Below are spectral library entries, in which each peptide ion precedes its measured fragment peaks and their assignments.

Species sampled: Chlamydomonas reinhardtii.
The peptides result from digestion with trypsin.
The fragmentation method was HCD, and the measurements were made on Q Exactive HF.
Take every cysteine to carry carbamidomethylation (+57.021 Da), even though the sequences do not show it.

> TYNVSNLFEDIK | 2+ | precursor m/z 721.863
[101.07] 7; [129.10] 7 y1-H2O; [130.09] 6 y1-NH3;
[133.04] 5; [136.08] 33 Imm-Y; [141.10] 12;
[147.11] 11 y1; [155.08] 5; [169.10] 5;
[183.15] 6; [186.12] 17 internal NV-CO; [199.18] 6;
[202.08] 5 internal SN; [211.14] 5; [214.12] 7 internal NV;
[237.12] 100 a2; [251.15] 5; [254.15] 10;
[260.20] 13 y2; [265.12] 26 b2; [272.18] 7;
[278.11] 7 internal YN; [300.17] 16; [315.17] 8 internal SNL;
[375.23] 8 y3; [379.16] 16 b3; [392.14] 6 internal FED;
[504.27] 9 y4; [649.36] 10; [651.34] 11 y5;
[698.26] 6; [757.45] 7; [811.34] 5;
[819.47] 6; [878.46] 6 y7; [926.44] 6;
[965.49] 25 y8; [1064.56] 7 y9; [1072.61] 9;
[1178.60] 12 y10
How sure: 99%